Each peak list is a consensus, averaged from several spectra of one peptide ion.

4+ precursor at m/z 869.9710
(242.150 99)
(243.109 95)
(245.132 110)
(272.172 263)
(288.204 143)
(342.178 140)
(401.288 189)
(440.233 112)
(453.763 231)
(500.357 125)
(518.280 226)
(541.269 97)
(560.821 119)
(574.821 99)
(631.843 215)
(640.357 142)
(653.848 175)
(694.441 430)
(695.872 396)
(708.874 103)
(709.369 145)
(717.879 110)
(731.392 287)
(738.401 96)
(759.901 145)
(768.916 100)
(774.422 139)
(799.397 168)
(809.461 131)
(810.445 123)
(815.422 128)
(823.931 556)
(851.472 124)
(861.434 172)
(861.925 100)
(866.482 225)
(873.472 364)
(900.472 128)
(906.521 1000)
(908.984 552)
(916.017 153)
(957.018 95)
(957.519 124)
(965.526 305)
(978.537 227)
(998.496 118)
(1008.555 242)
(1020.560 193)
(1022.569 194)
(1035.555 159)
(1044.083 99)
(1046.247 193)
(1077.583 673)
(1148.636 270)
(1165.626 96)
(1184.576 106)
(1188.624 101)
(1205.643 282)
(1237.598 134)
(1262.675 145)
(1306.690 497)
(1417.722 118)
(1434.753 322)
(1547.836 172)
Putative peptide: AAAQPHRFVGINQAGQVALLQTQGNPDGHVILR 99%
Mods: none
Chemical formula: C152H246N50O44
Theoretical neutral mass: 3475.8549 Da
From protein: Phospho-2-dehydro-3-deoxyheptonate aldolase, Tyr-sensitive (aroF, P00888)
Position in protein: 203-235
Residues whose order the peaks leave open: A1-Q4, P5-F8, G28-H29, L32-R33
Labelled peaks: 242.150 internal-LQ | 243.109 internal-NQ | 288.204 y2 | 342.178 b4 | 401.288 y3 | 440.233 b8^2+ | 453.763 y8^2+ | 500.357 y4 | 518.280 b10^2+ | 574.821 b11^2+ | 631.843 b12^2+ | 653.848 y12^2+ | 694.441 y6 | 695.872 b13^2+ | 708.874 y13-H2O^2+ | 709.369 y13-NH3^2+ | 717.879 y13^2+ | 731.392 b14^2+ | 759.901 b15^2+ | 774.422 y14^2+ | 809.461 y7 | 815.422 b16-NH3^2+ | 823.931 b16^2+ | 866.482 y16^2+ | 873.472 b17^2+ | 900.472 b18-NH3^2+ | 906.521 y8 | 908.984 b18^2+ | 916.017 y17^2+ | 957.018 b19-NH3^2+ | 957.519 b19-NH3^2+ isotope | 965.526 b19^2+ | 978.537 b9 | 1008.555 y19^2+ | 1020.560 y9 | 1035.555 b10 | 1044.083 y20^2+ | 1077.583 y10 | 1148.636 b11 | 1188.624 y11-NH3 | 1205.643 y11 | 1262.675 b12 | 1306.690 y12 | 1417.722 y13-NH3 | 1434.753 y13 | 1547.836 y14

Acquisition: The origin of the sample is Escherichia coli. Peptides were fragmented with HCD.